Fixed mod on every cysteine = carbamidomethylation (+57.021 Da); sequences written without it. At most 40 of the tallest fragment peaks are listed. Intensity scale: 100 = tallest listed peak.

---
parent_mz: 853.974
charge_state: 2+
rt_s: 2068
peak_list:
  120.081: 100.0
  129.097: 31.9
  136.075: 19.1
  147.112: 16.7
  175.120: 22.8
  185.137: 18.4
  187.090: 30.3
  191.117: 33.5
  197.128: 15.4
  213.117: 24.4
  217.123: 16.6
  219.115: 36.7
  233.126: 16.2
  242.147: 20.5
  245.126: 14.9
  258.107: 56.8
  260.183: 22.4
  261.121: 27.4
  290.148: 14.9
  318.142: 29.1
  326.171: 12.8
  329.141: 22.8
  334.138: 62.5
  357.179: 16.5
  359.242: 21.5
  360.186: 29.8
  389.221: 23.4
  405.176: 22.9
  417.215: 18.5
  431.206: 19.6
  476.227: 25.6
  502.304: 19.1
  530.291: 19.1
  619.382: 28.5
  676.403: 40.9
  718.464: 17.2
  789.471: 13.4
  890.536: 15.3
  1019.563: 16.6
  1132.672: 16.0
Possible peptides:
1. FADAAVLETLGPYVLK - almost certain
Formula: C81H127N17O23
Bonds covered: 10 of 15
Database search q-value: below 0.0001
Protein: Retinol-binding protein 3 (Rbp3, P49194)
Location: 445-460
Measured neutral mass: 1705.933 Da
Fragment ions: 120.081 (imm(F)), 334.138 (b3), 258.107 (int(ADA)), 676.403 (y6), 219.115 (b2), 191.117 (a2), 318.142 (int(GPY)), 619.382 (y5), 261.121 (int(PY)), 405.176 (b4), 136.075 (imm(Y)), 417.215 (int(GPYV)), 147.112 (y1), 1019.563 (y9), 357.179 (int(DAAV)), 1132.672 (y10), 890.536 (y8), 789.471 (y7)

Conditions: The origin of the sample is Mus musculus. Sample conditions: strain: C57BL/6J; material: retina; extract: global proteome (no glycan enrichment). Protease for the digest: trypsin. Recorded on LTQ Orbitrap Velos.